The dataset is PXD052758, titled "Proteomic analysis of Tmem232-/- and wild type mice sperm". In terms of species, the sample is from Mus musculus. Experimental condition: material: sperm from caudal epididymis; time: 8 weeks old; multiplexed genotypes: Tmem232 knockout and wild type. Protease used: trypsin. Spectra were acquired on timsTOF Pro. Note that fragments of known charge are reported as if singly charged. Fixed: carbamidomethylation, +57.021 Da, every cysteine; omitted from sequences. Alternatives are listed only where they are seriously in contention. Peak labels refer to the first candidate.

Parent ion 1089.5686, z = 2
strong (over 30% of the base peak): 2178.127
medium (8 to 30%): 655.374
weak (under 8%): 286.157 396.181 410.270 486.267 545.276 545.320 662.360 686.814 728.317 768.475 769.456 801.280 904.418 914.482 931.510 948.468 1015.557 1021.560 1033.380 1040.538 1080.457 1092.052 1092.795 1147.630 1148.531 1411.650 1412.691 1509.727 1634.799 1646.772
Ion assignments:
655.374 → b6
768.475 → b7
931.510 → b8
1148.531 → y11
545.320 → y5
914.482 → b8-17
Top hit: VKQEGILYVDDASSQTISPK - 90%
PTMs: none | Precursor mass error: +0.5 ppm | Share of listed intensity explained: 12% | Cleavages seen: 5 of 19 | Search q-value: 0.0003